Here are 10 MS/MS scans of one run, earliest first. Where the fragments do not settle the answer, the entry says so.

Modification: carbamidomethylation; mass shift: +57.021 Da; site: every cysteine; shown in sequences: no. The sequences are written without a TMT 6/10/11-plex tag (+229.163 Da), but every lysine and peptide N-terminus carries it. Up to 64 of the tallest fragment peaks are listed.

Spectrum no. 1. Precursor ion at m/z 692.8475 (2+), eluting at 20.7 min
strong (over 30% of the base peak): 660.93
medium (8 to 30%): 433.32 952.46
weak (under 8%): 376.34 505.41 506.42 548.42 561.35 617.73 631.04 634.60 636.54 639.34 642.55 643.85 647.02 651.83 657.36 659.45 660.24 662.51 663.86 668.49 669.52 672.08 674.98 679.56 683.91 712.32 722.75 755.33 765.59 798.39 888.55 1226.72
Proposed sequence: none found

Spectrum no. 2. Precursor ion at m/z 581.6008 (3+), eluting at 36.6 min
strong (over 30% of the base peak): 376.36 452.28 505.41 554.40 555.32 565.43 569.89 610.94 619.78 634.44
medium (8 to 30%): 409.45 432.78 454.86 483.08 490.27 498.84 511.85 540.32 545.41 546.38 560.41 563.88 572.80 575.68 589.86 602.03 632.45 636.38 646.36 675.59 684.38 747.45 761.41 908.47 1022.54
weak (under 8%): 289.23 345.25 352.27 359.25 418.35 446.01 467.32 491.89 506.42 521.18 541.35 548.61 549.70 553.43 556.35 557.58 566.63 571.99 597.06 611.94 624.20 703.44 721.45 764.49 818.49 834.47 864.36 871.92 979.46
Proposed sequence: EEASADM(+15.99)QADFQR - weak, 45%
Assigned peaks:
b1: 359.25
b7^2: 490.27
y9-18^2: 540.32
b8-18^2: 545.41
b8^2: 554.40
y4: 565.43
prec-18^3: 575.68
b9^2: 589.86
y5: 636.38
b4: 646.36
y6: 764.49
b7: 979.46

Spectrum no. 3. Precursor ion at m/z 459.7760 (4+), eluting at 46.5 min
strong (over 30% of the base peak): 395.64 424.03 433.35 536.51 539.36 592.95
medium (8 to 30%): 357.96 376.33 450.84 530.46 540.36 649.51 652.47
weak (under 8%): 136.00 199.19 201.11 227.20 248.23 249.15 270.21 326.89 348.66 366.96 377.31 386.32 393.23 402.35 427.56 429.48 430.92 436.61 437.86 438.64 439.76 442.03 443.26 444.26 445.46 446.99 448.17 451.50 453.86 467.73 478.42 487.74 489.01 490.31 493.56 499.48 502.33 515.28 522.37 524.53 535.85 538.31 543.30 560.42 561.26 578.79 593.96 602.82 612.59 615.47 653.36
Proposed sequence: unknown

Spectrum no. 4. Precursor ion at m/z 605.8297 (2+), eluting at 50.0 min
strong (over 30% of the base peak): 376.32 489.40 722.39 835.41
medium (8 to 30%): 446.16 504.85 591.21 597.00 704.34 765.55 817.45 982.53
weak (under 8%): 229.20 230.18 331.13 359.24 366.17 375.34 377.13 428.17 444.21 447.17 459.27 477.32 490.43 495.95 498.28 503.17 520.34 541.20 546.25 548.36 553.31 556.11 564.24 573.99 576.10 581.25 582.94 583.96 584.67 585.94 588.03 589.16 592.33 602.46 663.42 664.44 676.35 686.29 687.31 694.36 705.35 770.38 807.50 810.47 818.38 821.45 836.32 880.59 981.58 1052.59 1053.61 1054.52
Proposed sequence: ESYRDRR - weak, 55%; else ESM(+15.99)AGNK - very weak, 10%
The evidence is split between these peptides.
Assigned peaks, assuming the first:
b1: 359.24
y3 or b2: 446.16
b3-18: 591.21
prec-18^2: 597.00
y4: 602.46
y5 or b4: 765.55
b5: 880.59

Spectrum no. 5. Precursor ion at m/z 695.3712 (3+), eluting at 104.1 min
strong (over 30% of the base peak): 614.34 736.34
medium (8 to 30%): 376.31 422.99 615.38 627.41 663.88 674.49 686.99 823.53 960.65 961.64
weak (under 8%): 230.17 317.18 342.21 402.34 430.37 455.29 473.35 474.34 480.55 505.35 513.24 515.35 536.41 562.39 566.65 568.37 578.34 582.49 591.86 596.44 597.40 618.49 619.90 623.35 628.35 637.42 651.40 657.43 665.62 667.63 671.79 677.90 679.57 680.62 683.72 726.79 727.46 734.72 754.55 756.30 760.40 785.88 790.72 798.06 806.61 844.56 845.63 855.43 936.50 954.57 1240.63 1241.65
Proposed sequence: not identified

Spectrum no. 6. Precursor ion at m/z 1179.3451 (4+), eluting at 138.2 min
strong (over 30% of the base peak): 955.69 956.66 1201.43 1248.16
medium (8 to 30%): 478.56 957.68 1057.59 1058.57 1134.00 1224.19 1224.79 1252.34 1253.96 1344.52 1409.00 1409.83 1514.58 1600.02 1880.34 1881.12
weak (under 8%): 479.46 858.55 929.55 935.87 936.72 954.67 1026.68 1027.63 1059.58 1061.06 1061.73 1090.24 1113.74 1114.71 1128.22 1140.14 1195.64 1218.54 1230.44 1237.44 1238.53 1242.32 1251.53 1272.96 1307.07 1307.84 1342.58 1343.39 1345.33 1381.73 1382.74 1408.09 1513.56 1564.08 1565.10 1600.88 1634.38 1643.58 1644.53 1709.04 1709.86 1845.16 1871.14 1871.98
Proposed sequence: none found

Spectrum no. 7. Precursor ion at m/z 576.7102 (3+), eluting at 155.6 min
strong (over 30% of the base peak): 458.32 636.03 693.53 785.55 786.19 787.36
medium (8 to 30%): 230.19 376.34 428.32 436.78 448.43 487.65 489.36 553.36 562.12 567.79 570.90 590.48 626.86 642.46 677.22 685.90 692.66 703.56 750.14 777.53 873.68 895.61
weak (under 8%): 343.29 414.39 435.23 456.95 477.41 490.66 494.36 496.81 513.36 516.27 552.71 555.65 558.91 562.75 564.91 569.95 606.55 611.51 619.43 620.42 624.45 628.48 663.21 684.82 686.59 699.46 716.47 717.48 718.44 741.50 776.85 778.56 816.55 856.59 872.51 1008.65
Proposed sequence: no peptide assigned

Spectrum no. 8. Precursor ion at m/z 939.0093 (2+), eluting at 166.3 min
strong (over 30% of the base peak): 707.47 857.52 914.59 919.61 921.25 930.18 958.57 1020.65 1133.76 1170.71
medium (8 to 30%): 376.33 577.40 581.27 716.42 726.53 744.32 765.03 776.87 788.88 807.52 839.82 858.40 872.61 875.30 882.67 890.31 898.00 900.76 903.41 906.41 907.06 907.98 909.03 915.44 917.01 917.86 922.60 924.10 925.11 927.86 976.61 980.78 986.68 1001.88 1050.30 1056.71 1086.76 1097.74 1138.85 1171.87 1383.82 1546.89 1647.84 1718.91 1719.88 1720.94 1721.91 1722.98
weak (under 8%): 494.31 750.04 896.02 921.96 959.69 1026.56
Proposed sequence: no peptide assigned

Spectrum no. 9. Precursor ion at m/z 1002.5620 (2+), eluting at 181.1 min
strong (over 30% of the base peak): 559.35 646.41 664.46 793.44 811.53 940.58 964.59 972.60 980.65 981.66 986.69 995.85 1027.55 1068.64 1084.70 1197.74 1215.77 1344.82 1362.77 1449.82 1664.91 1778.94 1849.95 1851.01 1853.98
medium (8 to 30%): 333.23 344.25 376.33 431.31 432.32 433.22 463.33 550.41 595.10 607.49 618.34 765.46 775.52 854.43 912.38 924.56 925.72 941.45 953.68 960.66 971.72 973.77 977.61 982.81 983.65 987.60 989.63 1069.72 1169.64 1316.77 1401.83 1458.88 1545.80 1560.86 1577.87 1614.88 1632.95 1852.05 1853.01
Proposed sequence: unassigned

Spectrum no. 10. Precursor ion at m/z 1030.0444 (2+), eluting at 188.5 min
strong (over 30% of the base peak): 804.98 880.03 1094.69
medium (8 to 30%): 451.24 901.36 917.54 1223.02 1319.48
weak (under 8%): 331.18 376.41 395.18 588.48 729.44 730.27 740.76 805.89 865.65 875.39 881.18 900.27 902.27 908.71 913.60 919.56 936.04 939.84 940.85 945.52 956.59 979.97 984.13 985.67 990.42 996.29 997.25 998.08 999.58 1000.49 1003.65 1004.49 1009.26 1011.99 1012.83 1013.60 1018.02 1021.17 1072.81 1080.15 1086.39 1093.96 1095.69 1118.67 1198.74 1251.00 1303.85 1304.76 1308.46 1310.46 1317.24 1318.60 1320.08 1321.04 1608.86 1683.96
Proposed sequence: no reliable match

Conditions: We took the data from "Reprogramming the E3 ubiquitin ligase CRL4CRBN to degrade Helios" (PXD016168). The sample was sourced from Homo sapiens. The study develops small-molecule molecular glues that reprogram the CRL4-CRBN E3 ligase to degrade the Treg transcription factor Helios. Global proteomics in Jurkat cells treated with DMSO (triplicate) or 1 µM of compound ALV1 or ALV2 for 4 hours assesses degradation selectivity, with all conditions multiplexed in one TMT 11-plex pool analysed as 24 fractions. Experimental condition: run type: fraction series; strain: Jurkat; material: cells; health: T-cell acute lymphoblastic leukemia cell line; time: 4 hours; tmt channels: vehicle (DMSO) x3, ALV1 1 µM, ALV2 1 µM; fraction: 16. Enzymatic digestion was performed using trypsin. Instrument used: Orbitrap Fusion Lumos. Fragmentation used: CID. Fragment tolerance: 0.5 m/z.